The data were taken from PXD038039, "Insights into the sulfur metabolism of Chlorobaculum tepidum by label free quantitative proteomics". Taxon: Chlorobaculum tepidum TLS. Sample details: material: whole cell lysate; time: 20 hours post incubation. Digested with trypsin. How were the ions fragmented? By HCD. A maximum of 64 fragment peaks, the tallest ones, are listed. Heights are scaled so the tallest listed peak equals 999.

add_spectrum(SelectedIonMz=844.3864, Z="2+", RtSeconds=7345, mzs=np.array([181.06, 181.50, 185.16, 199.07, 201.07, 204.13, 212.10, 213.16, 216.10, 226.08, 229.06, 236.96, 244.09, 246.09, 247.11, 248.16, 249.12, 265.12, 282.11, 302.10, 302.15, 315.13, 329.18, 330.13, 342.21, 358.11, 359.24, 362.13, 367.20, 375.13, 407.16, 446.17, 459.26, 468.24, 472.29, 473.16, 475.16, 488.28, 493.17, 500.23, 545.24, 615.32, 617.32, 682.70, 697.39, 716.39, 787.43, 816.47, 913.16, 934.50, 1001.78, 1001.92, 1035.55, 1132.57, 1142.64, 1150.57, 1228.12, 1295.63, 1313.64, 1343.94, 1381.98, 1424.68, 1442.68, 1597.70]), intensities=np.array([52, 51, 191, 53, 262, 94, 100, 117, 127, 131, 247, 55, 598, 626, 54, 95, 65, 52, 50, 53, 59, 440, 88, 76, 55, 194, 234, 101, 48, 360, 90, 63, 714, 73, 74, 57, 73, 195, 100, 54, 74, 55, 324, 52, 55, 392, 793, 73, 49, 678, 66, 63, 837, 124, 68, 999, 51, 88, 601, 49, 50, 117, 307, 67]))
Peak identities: 1150.57 -> y10; 1035.55 -> y9; 787.43 -> y7; 934.50 -> y8; 246.09 -> b2; 1313.64 -> y11; 244.09 -> internal-NE; 716.39 -> y6; 375.13 -> b3; 617.32 -> y5; 1442.68 -> y12; 229.06 -> b2-NH3; 359.24 -> y3; 488.28 -> y4; 358.11 -> b3-NH3; 226.08 -> internal-NE-H2O; 216.10 -> internal-NE-CO; 1132.57 -> y10-H2O; 1424.68 -> y12-H2O; 407.16 -> internal-NEY; 1295.63 -> y11-H2O; 330.13 -> internal-EEA; 249.12 -> internal-TF; 342.21 -> y3-NH3
Putative peptide: MNEYDTFAVEEAIR
P(correct): 99%
Theoretical neutral mass: 1686.7559 Da
Precursor mass error: +1.4 ppm
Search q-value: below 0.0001
Source protein: Electron transfer flavoprotein subunit beta (etfB, Q8KAL4)
Order not shown by the fragments: M1-N2, A12-R14